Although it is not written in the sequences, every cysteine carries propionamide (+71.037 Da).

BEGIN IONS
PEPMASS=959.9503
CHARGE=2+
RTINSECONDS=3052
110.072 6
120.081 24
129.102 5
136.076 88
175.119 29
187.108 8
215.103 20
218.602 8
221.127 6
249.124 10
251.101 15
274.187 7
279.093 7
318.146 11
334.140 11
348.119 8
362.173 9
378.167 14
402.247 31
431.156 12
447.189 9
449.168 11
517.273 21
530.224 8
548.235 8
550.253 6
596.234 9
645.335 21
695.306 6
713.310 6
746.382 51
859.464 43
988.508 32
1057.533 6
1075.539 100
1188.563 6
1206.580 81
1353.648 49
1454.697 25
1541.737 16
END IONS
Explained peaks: 175.119: y1 +R; 274.187: y2 +V; 402.247: y3 +Q; 517.273: y4 +D; 645.335: y5 +Q; 746.382: y6 +T; 859.464: y7 +L; 988.508: y8 +E; 1075.539: y9 +S; 1206.580: y10 +M; 1353.648: y11 +F; 1454.697: y12 +T; 1541.737: y13 +S; 215.103: b2 +VD; 378.167: b3 +Y; 713.310: b6 +STF; 1057.533: y9-H2O; 1188.563: y10-H2O; 447.189: b4-H2O; 548.235: b5-H2O; 695.306: b6-H2O; 187.108: a2; 221.127: internal TF-CO; 249.124: internal TF; 251.101: internal YS; 120.081: immonium F; 136.076: immonium Y
Best candidate: VDYSTFMSELTQDQVR (0.99)
Mods: none
Monoisotopic mass: 1917.8778 Da
Matched intensity: 87%
Bonds covered: 14 of 15
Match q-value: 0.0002
Neutral mass: 1917.886 Da
Residues the ladder does not order: V1-D2

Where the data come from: The protease used was trypsin. For these measurements the instrument was Q Exactive.